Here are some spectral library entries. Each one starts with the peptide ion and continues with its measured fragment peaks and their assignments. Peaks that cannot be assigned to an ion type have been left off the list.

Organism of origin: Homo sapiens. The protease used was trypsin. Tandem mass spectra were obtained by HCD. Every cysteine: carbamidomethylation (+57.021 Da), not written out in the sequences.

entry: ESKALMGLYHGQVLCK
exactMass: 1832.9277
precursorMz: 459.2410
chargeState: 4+
m_z: [1004.498, 841.439, 755.393, 704.379, 653.828, 653.328, 587.806, 559.294, 529.304, 519.296, 511.289, 502.754, 471.237, 421.222, 420.228, 416.215, 398.203, 327.167, 307.144, 301.130, 285.156, 273.137, 216.135, 171.113, 147.113, 143.118, 136.076, 133.043, 130.087, 129.103, 110.072, 104.053, 102.056]
I: [53, 246, 179, 545, 125, 123, 999, 57, 105, 58, 888, 410, 97, 635, 229, 55, 668, 60, 524, 204, 88, 57, 48, 47, 445, 263, 606, 161, 232, 685, 638, 823, 187]
annotation: ["y8", "y7", "b14-18^2", "y6", "y11^2 M+1", "y11^2", "y10^2", "y9^2", "b5", "y4", "b5-18", "y8^2", "int GLYH", "y7^2", "y3", "b4", "b4-18", "b3-18", "y2", "int YH", "int GQV", "int YH-28", "int SK", "int GL", "y1", "int GL-28", "immonium Y", "immonium C(cam)", "y1-17", "y1-18", "immonium H", "immonium M", "a1"]
Probability correct: 0.99

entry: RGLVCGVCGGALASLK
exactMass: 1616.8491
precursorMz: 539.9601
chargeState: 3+
m_z: [1033.559, 1032.553, 959.458, 903.440, 902.437, 876.464, 859.435, 742.405, 716.433, 714.410, 659.411, 643.337, 615.341, 602.389, 586.315, 531.352, 438.735, 426.283, 418.267, 398.288, 347.230, 346.119, 327.215, 317.129, 293.661, 275.081, 218.060, 157.098, 147.113, 133.044, 129.103]
I: [20, 20, 18, 19, 18, 700, 18, 576, 399, 273, 186, 999, 115, 28, 197, 84, 26, 193, 123, 29, 117, 26, 22, 17, 25, 57, 67, 24, 97, 509, 190]
annotation: ["y11 M+1", "y11", "b9", "b8 M+1", "b8", "y9", "y9-17", "b7", "y8", "a7", "y7", "b6", "a6", "y6", "b5", "y5", "y9^2", "b4", "y4", "a4", "y3", "int CGGA", "b3", "int VCG", "b5^2", "int CGG", "int CG", "int GV", "y1", "immonium C(cam)", "y1-18"]
Probability correct: 0.99

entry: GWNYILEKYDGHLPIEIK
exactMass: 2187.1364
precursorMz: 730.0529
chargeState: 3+
m_z: [1441.762, 1312.730, 1184.629, 1021.573, 973.023, 964.511, 915.999, 906.547, 834.472, 777.927, 721.389, 656.868, 599.375, 521.213, 453.270, 391.199, 389.239, 371.230, 358.150, 340.186, 278.113, 260.196, 250.118, 244.108, 243.134, 227.175, 216.113, 215.138, 211.144, 199.180, 183.149, 159.091]
I: [118, 140, 340, 212, 333, 113, 246, 210, 314, 445, 265, 158, 999, 164, 126, 224, 162, 151, 429, 368, 194, 505, 366, 793, 117, 126, 704, 170, 153, 161, 178, 253]
annotation: ["y12", "y11", "y10", "y9", "y16^2", "y16-17^2", "y15^2", "y8", "y14^2", "y13^2", "y12^2", "y11^2", "y5", "b4", "int LPIE", "int NYI", "y3", "y3-18", "b3", "int PIE", "int NY", "y2", "int NY-28", "b2", "int LE", "int IL", "a2", "int LE-28", "int LP", "int IL-28", "int LP-28", "immonium W"]
Probability correct: 0.99

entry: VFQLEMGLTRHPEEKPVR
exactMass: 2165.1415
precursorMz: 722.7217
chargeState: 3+
m_z: [1312.684, 1175.632, 1034.043, 991.532, 960.511, 952.001, 951.504, 896.482, 854.474, 839.940, 831.431, 830.933, 775.418, 766.906, 757.417, 748.372, 717.048, 709.897, 689.700, 681.889, 681.391, 656.847, 640.676, 628.379, 624.845, 617.329, 574.322, 518.262, 499.337, 496.271, 488.287, 460.292, 427.741, 389.219, 375.203, 371.240, 371.193, 276.134, 247.144, 242.151, 227.103, 219.149, 214.155, 175.119, 120.081, 110.072]
I: [302, 115, 122, 161, 741, 267, 98, 865, 621, 884, 99, 59, 788, 66, 82, 71, 150, 698, 220, 86, 80, 177, 163, 301, 190, 169, 92, 72, 459, 77, 198, 51, 652, 53, 793, 139, 75, 303, 517, 95, 56, 999, 66, 249, 575, 75]
annotation: ["b11", "b10", "y17^2", "y8", "y16^2", "y16-17^2", "y16-18^2", "y15^2", "y7", "y14^2", "y14-17^2", "y14-18^2", "y13^2", "y13-17^2", "y6", "b6", "p-17^3", "y12^2", "y17^3", "y11^2 M+1", "y11^2", "b11^2", "y16^3", "y5", "y10^2", "b5", "y9^2", "int FQLE", "y4", "y8^2", "b4", "a4", "y7^2", "int FQL", "b3", "y3", "int QLE", "int FQ", "b2", "int QL", "int PE", "a2", "int QL-28", "y1", "immonium F", "immonium H"]
Probability correct: 0.99